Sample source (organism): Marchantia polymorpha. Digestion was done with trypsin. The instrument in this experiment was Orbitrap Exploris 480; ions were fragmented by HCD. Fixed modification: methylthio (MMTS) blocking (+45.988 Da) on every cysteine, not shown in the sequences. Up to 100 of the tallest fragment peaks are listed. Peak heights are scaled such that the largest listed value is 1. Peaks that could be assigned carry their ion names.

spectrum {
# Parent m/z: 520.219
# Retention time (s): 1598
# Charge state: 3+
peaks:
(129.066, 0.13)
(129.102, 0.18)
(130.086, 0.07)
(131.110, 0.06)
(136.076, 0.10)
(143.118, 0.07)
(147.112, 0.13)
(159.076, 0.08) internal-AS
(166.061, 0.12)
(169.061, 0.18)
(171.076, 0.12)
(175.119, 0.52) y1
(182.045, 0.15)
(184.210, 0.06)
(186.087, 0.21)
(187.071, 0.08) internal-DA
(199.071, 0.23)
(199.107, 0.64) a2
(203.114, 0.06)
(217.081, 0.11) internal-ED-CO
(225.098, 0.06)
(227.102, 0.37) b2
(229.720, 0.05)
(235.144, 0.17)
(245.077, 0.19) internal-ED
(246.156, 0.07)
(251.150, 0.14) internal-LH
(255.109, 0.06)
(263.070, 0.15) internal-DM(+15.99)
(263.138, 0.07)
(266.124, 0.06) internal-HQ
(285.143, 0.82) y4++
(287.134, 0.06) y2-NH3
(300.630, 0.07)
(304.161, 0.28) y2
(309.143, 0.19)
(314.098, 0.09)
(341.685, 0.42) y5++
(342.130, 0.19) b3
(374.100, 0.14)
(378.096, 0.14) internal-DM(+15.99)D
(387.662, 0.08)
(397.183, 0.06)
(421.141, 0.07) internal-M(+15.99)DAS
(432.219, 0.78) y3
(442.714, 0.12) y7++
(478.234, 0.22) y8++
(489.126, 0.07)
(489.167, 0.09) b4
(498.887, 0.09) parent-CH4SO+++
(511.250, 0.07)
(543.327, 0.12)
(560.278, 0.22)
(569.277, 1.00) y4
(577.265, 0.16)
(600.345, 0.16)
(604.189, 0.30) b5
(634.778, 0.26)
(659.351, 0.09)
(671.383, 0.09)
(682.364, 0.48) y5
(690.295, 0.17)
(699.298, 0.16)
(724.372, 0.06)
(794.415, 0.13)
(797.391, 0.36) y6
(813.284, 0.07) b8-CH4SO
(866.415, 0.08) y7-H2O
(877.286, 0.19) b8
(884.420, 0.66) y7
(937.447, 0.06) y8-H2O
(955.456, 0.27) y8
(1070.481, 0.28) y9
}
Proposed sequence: PEDM(+15.99)DASDLHQER - 0.99
Molecular formula: C61H95N19O27S
Theoretical neutral mass: 1557.6366 Da
Share of listed intensity explained: 66%
Measured neutral mass: 1557.635 Da
Order taken from the database: P1-E2